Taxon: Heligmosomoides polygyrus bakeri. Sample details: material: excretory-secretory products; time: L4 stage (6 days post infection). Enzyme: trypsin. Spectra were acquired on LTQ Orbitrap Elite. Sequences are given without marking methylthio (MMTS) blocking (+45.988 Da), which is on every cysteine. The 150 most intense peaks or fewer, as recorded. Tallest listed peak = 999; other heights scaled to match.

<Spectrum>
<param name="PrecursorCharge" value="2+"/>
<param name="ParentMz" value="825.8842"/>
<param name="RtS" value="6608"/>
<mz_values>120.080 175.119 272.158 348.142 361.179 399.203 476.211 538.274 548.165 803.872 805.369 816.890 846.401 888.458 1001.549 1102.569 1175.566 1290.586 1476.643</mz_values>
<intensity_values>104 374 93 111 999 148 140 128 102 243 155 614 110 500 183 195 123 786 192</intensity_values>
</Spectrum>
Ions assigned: y1+ +R 175.119, y3+ +GE 361.179, y4+ +D 476.211, y7+ +SLE 805.369, b3+ +AVT 272.158, b7+ 846.401, b10+ +SLE 1175.566, b11+ +D 1290.586, b13+ +GE 1476.643, precursor-H2O++ 816.890, immonium F 120.080
Peptide candidates: {"AVTFIYESLEDGER, carrying a sodium ion in place of a proton (+21.982 Da) at an undetermined site": "40%"}
Observed mass: 1649.754 Da